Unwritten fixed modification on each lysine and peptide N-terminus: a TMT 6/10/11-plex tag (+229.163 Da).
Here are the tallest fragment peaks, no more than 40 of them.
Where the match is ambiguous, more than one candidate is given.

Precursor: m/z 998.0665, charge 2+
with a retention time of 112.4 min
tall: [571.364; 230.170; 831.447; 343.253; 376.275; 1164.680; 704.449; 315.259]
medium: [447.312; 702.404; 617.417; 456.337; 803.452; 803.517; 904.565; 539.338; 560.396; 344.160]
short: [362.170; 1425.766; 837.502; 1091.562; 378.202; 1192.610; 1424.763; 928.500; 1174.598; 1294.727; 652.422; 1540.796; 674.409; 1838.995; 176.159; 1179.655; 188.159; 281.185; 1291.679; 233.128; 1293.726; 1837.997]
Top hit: ILDMEPYTVSGLAK - 0.99
Precursor mass error: +1.0 ppm
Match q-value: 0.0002
Taxon: Drosophila melanogaster
Precursor neutral mass: 1994.118 Da
Residues the ladder does not order: none
Fragment assignments: whole tag 230.17 | a1+ 315.26 | b1+ 343.25 | internal-PYT-H2O 344.16 | internal-PYT 362.17 | y1+ 376.28 | y2+ 447.31 | b2+ 456.34 | y3+ 560.40 | b3+ 571.36 | y4+ 617.42 | a4+ 674.41 | b4+ 702.40 | y5+ 704.45 | a5+ 803.45 | y6+ 803.52 | b5+ 831.45 | y7+ 904.57 | b6+ 928.50 | b7+ 1091.56 | y9+ 1164.68 | b8-H2O+ 1174.60 | b8+ 1192.61 | b9+ 1291.68 | y10+ 1293.73 | y10+ iso1 1294.73 | y11+ 1424.76 | y11+ iso1 1425.77

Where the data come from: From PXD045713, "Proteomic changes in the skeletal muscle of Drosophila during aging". The biological source of the sample is Drosophila melanogaster. The sample: run type: fraction series; strain: w1118; material: thorax (skeletal muscle), male; mixed conditions: age 1 week and 8 weeks; fraction: 1. Proteolysis: trypsin. How were the spectra acquired? On Orbitrap Fusion, using HCD.